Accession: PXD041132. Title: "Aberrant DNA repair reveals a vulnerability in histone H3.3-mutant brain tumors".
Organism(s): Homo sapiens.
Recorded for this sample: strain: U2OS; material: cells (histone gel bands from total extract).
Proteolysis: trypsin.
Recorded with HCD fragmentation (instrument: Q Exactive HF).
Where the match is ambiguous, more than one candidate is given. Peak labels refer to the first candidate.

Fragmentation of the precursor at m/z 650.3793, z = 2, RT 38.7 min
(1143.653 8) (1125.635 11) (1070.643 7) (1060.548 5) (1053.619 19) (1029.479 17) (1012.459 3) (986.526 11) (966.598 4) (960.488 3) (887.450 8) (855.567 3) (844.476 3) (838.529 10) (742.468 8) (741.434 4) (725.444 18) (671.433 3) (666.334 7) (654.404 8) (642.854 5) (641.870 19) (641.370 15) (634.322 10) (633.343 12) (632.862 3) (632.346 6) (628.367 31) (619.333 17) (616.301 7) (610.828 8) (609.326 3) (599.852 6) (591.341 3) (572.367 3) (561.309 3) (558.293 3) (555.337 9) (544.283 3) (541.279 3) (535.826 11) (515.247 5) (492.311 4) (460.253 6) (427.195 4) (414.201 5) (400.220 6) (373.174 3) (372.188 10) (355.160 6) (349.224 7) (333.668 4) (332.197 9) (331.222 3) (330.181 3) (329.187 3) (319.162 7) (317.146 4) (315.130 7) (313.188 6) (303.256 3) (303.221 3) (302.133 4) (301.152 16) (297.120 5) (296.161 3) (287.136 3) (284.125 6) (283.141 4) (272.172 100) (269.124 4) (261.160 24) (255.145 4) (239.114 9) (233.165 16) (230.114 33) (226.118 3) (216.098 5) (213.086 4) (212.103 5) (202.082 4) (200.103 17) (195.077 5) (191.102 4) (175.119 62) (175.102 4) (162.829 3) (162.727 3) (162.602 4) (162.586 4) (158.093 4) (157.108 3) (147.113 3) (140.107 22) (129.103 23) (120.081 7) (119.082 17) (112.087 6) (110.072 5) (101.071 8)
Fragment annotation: y1 = 175.119 | b2 = 230.114 | parent-NH3^2+ = 641.870 | y9-NH3 = 1053.619 | y6-NH3 = 725.444 | parent-H2O^2+ = 641.370 | y9^2+ = 535.826 | b10 = 1125.635 | y7-NH3 = 838.529 | y4-NH3 = 555.337 | y5-NH3 = 654.404 | y6 = 742.468 | imm Q = 101.071 | y9 = 1070.643 | y10^2+ = 599.852 | SQLA internal = 400.220 | QLA internal = 313.188 | imm R-NH3 = 112.087 | b2-H2O = 212.103 | b3 = 317.146 | b4-H2O = 427.195 | b2-NH3 = 213.086 | y8-NH3 = 966.598 | y8^2+ = 492.311 | y1-NH3 = 158.093 | y7 = 855.567 | y4 = 572.367 | y2 = 331.222 | b5 = 558.293 | y10-NH3^2+ = 591.341 | y5 = 671.433 | y1-H2O = 157.108
Assignment: TQSQLAVQIRR
Estimated confidence: very strong
Mods: none
Chemical formula: C54H98N20O17
Monoisotopic mass: 1298.7419 Da
Error: +1.7 ppm
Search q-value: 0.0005
Observed mass: 1298.744 Da